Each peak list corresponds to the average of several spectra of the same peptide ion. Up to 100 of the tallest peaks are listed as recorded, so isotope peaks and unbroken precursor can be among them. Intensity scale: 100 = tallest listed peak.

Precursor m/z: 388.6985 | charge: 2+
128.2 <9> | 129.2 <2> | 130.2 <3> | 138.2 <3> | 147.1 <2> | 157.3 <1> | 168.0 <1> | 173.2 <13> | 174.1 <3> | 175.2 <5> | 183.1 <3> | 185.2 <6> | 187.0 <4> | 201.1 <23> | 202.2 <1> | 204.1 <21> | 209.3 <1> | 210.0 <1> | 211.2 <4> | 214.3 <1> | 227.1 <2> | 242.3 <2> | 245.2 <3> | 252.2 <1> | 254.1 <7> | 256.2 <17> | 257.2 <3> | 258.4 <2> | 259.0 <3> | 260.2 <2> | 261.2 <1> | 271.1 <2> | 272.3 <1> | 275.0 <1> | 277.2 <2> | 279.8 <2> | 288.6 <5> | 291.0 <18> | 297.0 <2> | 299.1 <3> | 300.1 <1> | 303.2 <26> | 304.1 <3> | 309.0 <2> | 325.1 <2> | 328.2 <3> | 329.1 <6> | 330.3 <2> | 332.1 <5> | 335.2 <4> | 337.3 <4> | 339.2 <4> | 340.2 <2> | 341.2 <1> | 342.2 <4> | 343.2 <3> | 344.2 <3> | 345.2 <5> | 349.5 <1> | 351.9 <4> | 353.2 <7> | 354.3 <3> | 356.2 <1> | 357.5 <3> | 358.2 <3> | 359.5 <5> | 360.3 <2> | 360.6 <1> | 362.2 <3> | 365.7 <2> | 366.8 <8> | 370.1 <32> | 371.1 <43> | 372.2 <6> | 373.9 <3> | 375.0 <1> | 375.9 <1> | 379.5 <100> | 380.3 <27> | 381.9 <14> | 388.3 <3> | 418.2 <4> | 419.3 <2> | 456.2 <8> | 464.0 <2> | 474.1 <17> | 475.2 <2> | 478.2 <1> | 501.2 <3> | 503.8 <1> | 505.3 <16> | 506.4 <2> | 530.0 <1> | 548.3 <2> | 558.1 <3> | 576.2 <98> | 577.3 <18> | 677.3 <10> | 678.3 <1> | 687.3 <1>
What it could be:
1. VTASDQR | very high
Mods: none
Formula: C30H53N11O13
Theoretical neutral mass: 775.3824 Da
Share of listed intensity explained: 48%
Bond coverage: 6 of 6
Source protein: eIF-2-alpha kinase activator gcn1 (gcn1, Q10105)
Fragment annotation: 175.2 y1 +R, 303.2 y2 +Q, 418.2 y3 +D, 505.3 y4 +S, 576.2 y5 +A, 677.3 y6 +T, 201.1 b2 +VT, 474.1 b5 +ASD, 183.1 b2-H2O, 254.1 b3-H2O, 456.2 b5-H2O, 173.2 a2, 379.5 precursor-H2O^2, 475.2 b5+i, 506.4 y4+i, 577.3 y5+i, 678.3 y6+i

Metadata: The sample was prepared from Schizosaccharomyces pombe. Method used for fragmentation: CID. Expect fragment mass errors of up to 0.5 m/z.